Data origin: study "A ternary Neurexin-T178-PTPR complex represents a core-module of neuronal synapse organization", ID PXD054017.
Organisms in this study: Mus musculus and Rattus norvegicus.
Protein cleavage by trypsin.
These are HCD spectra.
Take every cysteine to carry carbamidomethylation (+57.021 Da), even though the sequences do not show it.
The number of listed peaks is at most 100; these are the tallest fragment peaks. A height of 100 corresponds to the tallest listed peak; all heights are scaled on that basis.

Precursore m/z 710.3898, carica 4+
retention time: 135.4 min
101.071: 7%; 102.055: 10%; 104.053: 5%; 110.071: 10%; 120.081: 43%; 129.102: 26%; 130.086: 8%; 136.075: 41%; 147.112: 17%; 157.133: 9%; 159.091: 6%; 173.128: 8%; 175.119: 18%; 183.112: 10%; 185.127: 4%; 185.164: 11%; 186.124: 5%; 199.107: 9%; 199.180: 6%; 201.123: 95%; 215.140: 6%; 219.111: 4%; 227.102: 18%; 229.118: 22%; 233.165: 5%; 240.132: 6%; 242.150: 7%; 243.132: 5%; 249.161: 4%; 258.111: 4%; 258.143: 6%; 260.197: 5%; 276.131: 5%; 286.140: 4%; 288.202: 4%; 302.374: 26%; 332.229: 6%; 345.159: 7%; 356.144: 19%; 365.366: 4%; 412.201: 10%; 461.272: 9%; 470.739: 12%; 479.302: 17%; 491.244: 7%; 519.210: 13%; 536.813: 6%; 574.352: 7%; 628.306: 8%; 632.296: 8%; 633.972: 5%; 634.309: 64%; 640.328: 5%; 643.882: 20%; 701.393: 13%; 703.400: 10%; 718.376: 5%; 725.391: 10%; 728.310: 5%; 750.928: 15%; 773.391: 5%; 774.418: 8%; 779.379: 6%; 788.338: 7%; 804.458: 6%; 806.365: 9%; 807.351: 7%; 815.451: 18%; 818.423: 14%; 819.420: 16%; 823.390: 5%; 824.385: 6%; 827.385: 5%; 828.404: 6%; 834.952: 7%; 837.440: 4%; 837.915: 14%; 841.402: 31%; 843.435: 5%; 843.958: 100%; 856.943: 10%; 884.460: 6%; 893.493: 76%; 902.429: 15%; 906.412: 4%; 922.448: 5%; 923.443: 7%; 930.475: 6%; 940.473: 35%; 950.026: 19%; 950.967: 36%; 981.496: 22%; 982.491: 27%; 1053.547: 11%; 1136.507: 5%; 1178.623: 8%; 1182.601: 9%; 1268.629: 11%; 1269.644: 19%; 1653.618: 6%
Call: IPTGAEASNVLVGEVDTLDRPIVAFVR, 90%
Mass error: +0.5 ppm | Bonds covered: 12 of 26 | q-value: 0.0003 | Protein: Electroneutral sodium bicarbonate exchanger 1 (Slc4a8, Q8JZR6) | Protein positions: 292-318 | Precursor neutral mass: 2837.530 Da | Stretches of unproven order: I1-A7, S8-N9, T17-L18, R20-V26
Annotated peaks: 102.055 = imm E, 120.081 = imm F, 175.119 = y(1), 258.111 = GAE internal, 286.140 = VGE internal, 479.302 = y(8)(2+), 536.813 = y(9)(2+), 640.328 = b(7), 643.882 = y(11)(2+), 701.393 = y(12)(2+), 750.928 = y(13)(2+), 815.451 = y(14)(2+), 823.390 = b(9)-18, 824.385 = b(9)-17, 834.952 = y(15)-18(2+), 841.402 = b(9), 843.958 = y(15)(2+), 893.493 = y(16)(2+), 923.443 = b(10)-17, 940.473 = b(10), 950.026 = y(17)(2+), 1053.547 = b(11)